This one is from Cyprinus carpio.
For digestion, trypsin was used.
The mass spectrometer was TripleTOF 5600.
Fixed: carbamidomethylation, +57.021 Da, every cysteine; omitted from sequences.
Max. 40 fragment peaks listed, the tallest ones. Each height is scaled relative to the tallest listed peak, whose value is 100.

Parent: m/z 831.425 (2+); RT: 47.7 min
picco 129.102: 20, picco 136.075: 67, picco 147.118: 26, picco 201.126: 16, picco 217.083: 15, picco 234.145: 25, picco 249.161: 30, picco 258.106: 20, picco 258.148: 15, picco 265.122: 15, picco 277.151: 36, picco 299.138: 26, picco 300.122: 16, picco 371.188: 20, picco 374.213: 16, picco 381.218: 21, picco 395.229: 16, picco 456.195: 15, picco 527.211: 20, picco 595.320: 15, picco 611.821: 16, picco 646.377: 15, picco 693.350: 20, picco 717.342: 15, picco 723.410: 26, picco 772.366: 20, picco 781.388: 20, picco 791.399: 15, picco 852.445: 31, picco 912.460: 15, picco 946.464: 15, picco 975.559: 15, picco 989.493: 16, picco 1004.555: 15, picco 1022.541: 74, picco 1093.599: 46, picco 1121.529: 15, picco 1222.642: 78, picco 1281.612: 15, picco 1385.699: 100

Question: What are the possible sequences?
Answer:
#1 IYYEAGLEKVDFSK 0.99

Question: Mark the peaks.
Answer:
234.145	y2
381.218	y3
595.320	y5
723.410	y6
852.445	y7
1022.541	y9
1093.599	y10
1222.642	y11
611.821	y11²⁺
1385.699	y12
693.350	y12²⁺
277.151	b2
1281.612	b11
129.102	y1-H2O
1004.555	y9-H2O
249.161	a2
258.148	internal-EK
527.211	internal-YYEA
136.075	imm(Y)

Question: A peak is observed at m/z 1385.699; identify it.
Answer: m/z 1385.699 is assigned as y12, that is, the last 12 residues (YEAGLEKVDFSK), charge 1+.

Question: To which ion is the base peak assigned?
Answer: m/z 1385.699 is due to y12, that is, the last 12 residues (YEAGLEKVDFSK), charge 1+.

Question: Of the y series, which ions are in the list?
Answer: y2, y3, y5, y6, y7, y9, y10, y11 and y12.